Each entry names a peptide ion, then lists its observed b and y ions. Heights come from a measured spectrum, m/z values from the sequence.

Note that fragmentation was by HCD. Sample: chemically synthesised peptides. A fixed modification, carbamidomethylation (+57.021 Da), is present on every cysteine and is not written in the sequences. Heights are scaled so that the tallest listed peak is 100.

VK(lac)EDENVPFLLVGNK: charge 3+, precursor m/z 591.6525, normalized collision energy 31
147.1128 42 y1
261.1557 15 y2
300.1918 43 b2
318.1772 31 y3
337.1556 3 b5++
394.1771 2 b6++
395.7447 1 y7++
417.2456 42 y4
429.2344 15 b3
443.7113 4 b7++
444.2711 65 y8++
492.2376 6 b8++
493.8053 3 y9++
530.3297 26 y5
544.2613 22 b4
565.7719 1 b9++
622.3139 6 b10++
643.4138 39 y6
673.3039 26 b5
737.3828 5 y13++
787.3469 100 b6
790.4822 28 y7
886.4153 19 b7
887.5349 89 y8
983.4680 1 b8
1130.5364 1 b9
1243.6205 1 b10

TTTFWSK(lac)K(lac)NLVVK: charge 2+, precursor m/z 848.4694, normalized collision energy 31
147.1128 100 y1
203.1026 40 b2
246.1812 22 y2
304.1503 33 b3
345.2496 7 y3
458.3337 9 y4
530.3240 3 y8++
572.3766 30 y5
619.8062 2 b9++
637.2980 11 b5
724.3301 9 b6
772.4927 20 y6
924.4462 1 b7
972.6088 28 y7
1059.6409 60 y8
1124.5623 3 b8
1238.6052 1 b9
1245.7201 30 y9
1351.6892 8 b10
1493.8362 5 y11

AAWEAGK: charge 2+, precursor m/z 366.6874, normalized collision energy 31
143.0815 45 b2
147.1128 14 y1
204.1343 20 y2
275.1714 46 y3
295.6503 13 y5++
329.1608 3 b3
331.1689 6 y6++
404.2140 35 y4
458.2034 3 b4
529.2405 1 b5
586.2620 1 b6
590.2933 100 y5
661.3304 24 y6